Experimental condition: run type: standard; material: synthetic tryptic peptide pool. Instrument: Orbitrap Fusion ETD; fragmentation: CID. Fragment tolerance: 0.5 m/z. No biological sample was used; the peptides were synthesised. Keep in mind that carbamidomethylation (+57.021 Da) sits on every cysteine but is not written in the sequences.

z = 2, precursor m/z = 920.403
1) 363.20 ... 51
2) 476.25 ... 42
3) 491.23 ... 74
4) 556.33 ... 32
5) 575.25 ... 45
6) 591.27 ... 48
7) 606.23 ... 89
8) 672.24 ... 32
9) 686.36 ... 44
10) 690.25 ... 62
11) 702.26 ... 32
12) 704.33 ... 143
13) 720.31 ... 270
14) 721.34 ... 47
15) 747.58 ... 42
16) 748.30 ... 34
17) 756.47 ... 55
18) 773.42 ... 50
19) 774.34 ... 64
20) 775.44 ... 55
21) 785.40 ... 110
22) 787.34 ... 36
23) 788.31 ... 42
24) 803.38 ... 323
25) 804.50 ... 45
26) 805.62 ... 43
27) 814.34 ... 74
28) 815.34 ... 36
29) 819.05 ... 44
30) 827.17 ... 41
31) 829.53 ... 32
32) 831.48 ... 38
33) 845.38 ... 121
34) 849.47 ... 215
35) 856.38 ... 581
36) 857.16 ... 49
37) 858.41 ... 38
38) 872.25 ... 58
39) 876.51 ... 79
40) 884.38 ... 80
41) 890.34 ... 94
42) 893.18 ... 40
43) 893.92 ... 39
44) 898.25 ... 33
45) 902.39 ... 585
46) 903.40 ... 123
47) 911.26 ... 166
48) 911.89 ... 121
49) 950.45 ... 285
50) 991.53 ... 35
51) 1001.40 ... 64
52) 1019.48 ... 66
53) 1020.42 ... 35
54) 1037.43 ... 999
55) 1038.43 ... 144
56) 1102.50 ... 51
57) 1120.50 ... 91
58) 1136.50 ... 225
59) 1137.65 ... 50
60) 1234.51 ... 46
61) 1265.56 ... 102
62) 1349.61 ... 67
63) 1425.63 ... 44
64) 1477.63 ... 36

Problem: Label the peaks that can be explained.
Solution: 1037.43 (y9), 803.38 (b7), 950.45 (y8), 720.31 (y6), 1136.50 (y10), 849.47 (y7), 911.26 (precursor-H2O²⁺), 1038.43 (y9+i), 704.33 (b6), 785.40 (b7-H2O), 1265.56 (y11), 890.34 (b8), 1120.50 (b10), 606.23 (y5), 814.34 (y14²⁺), 491.23 (y4), 1349.61 (b12), 1019.48 (y9-H2O), 1102.50 (b10-H2O), 363.20 (y3), 1137.65 (y10+i), 721.34 (y6+i), 1234.51 (b11), 804.50 (b7+i), 575.25 (b5), 686.36 (b6-H2O), 1425.63 (y12), 1477.63 (b13), 991.53 (b9), 702.26 (y6-H2O)

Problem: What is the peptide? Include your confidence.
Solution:
1) VLDSCEVSTENDQSTR (prob. 0.99)

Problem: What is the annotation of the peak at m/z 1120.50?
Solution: What appears at m/z 1120.50 is b10, namely the first 10 residues (VLDSCEVSTE), charge 1+.

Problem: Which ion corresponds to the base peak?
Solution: The peak at m/z 1037.43 is assigned to y9, which represents the last 9 residues (STENDQSTR), charge 1+.

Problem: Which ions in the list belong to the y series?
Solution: y3, y4, y5, y6, y7, y8, y9, y10, y11, y12 and y14.